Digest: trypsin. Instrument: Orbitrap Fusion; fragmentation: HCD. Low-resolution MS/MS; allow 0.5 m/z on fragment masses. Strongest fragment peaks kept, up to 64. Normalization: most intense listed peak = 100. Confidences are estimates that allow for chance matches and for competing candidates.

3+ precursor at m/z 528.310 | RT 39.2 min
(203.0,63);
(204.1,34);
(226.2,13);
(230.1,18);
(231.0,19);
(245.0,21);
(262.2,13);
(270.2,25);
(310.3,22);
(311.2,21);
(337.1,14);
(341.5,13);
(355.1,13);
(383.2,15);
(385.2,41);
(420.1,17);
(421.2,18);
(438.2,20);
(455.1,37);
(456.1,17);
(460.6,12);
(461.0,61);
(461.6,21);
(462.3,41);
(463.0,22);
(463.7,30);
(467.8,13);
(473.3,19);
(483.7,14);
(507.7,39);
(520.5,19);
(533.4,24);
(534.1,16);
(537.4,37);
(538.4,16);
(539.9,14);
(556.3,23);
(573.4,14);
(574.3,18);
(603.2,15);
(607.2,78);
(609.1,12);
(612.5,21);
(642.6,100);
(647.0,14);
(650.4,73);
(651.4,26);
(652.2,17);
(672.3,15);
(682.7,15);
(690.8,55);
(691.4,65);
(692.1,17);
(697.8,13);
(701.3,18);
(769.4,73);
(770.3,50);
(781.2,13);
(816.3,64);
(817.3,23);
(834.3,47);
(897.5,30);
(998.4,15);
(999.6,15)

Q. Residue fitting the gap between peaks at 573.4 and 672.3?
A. Peak-to-peak difference 98.9; matches valine (V), residue mass 99.1.

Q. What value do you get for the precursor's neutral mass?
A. Subtract 1.00728 from the m/z and multiply the result by 3: 1581.908 Da.

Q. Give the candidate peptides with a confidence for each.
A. TTPATLTKPVGVNVGK
Conf.: 99%
Competing matches: nothing close

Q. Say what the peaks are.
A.
y6 573.4
y7 672.3
y8 769.4
y8^2 385.2
y9 897.5
y12^2 607.2
y13^2 642.6
y14^3 461.0
b2 203.0
y11^2 or y6-17 556.3
y14^2 or b14^2 690.8

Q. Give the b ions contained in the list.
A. b2.

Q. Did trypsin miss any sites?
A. Zero.

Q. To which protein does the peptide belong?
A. Phospho-2-dehydro-3-deoxyheptonate aldolase (At1g22410, Q9SK84), residues 57 to 72 (other genes whose proteins hold it: 2).